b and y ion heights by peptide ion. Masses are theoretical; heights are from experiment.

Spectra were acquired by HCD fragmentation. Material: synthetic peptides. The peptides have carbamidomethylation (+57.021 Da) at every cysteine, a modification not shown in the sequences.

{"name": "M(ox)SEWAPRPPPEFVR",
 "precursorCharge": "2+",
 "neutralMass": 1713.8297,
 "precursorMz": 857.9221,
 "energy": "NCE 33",
 "mz": [175.119,235.075,274.187,364.117,421.256,547.809,550.197,583.327,621.234,676.367,740.888,744.404,784.404,841.457,874.388,1294.589],
 "intensity": [100,15,7,22,54,14,9,13,10,100,7,9,22,90,16,8],
 "annotation": ["y1","b2","y2","b3","y3","y9++","b4","y10++","b5","y11++","y12++","y6","y13++","y7","b7","b11"]}

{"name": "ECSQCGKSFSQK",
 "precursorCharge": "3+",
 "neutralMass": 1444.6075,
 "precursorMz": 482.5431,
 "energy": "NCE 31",
 "mz": [147.113,290.081,362.203,391.214,471.229,535.258,578.774,596.304,658.790,941.451],
 "intensity": [17,6,9,13,32,10,100,21,11,11],
 "annotation": ["y1","b2","y3","y7++","y8++","y9++","y10++","y5","y11++","y8"]}

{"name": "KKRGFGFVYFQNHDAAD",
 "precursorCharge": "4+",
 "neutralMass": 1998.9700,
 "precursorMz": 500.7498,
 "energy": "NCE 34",
 "mz": [129.102,134.045,205.082,309.198,337.708,411.243,460.777,537.284,542.309,575.627,599.306,615.843,622.985,642.248,674.410,679.872,736.893,821.478,862.936,898.455,920.547,1083.610],
 "intensity": [50,100,10,1,2,30,70,4,42,61,17,9,3,11,2,4,6,11,2,4,7,2],
 "annotation": ["b2++","y1","y2","b5++","b6++","b7++","b8++","b13+++","b9++","b14+++","b15+++","b10++","b16+++","y6","b6","b11++","b12++","b7","b14++","b15++","b8","b9"]}

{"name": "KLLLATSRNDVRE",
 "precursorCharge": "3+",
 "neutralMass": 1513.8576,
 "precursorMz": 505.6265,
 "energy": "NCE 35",
 "mz": [148.060,242.186,304.162,355.270,394.704,403.230,438.220,468.354,488.744,518.257,524.263,539.392,556.825,580.805,606.359,632.300,637.347,693.889,875.433],
 "intensity": [2,6,2,3,1,79,1,1,4,1,20,1,3,36,1,2,100,70,1],
 "annotation": ["y1","b2","y2","b3","y6++","y3","y7++","b4","y8++","y4","y9++","b5","b10++","y10++","b11++","y5","y11++","y12++","y7"]}

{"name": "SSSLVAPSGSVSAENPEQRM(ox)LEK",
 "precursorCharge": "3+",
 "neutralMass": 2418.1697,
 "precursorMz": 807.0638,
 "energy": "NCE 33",
 "mz": [147.113,175.071,262.103,375.187,389.239,474.256,475.242,545.293,724.346,773.880,817.396,820.435,845.907,889.423,937.949,942.458,973.468,1023.002,1046.530,1160.573,1289.615,1360.653,1447.685],
 "intensity": [12,7,26,29,6,14,4,10,7,8,5,7,13,15,100,19,67,23,21,12,9,8,15],
 "annotation": ["y1","b2","b3","b4","y3","b5","y7++","b6","y12++","y13++","y14++","y6","y15++","y16++","y17++","b19++","y18++","y19++","y8","y9","y10","y11","y12"]}

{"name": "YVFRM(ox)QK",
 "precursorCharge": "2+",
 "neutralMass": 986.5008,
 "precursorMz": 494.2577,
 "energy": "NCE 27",
 "mz": [147.113,263.139,275.171,363.192,410.207,412.726,421.205,422.207,566.309,578.308,713.344,725.376,824.445,841.403],
 "intensity": [15,43,3,29,1,26,1,3,5,10,5,100,11,18],
 "annotation": ["y1","b2","y2","y5++","b3","y6++","b6++","y3","b4","y4","b5","y5","y6","b6"]}

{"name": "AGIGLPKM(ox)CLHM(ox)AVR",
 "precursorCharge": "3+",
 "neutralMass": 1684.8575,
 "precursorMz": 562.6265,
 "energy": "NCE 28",
 "mz": [129.066,175.119,242.150,299.171,315.163,345.224,371.705,412.255,492.260,525.238,589.286,597.810,629.319,637.812,671.327,694.354,722.865,742.403,756.380,779.407,807.917,902.434,1049.469,1057.553],
 "intensity": [2,6,6,19,3,2,1,7,5,4,4,4,9,100,2,9,39,2,3,3,2,2,2,1],
 "annotation": ["b2","y1","b3","b4","y5++","y3","y6++","b5","y4","y8++","y9++","b11++","y5","y10++","b12++","y11++","y12++","y6","b14++","y13++","y14++","y7","y8","b10"]}

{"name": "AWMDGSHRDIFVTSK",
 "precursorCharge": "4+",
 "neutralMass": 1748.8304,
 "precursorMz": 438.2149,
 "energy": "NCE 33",
 "mz": [147.113,234.145,258.124,291.168,335.193,416.223,434.261,454.565,483.274,498.245,528.719,551.804,581.329,585.261,595.320,623.831,681.344,694.413,746.864,809.440,965.541],
 "intensity": [61,90,53,3,90,3,30,3,8,11,10,15,21,3,11,87,100,6,25,3,3],
 "annotation": ["y1","y2","b2","y5++","y3","y11+++","y4","y12+++","y8++","y13+++","b9++","y9++","y5","b10++","y10++","y11++","y12++","y6","y13++","y7","y8"]}

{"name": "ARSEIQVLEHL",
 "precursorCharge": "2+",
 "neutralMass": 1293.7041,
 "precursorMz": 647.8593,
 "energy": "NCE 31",
 "mz": [132.102,228.146,269.161,343.185,392.719,398.203,444.220,449.261,511.287,513.783,557.304,582.312,610.356,685.363,738.414,784.431,851.499,897.515,980.541,1026.558],
 "intensity": [2,2,54,5,9,13,4,4,7,2,5,32,3,19,2,31,2,29,1,100],
 "annotation": ["y1","b2","y2","b6++","b7++","y3","b4","b8++","y4","b9++","b5","b10++","y5","b6","y6","b7","y7","b8","y8","b9"]}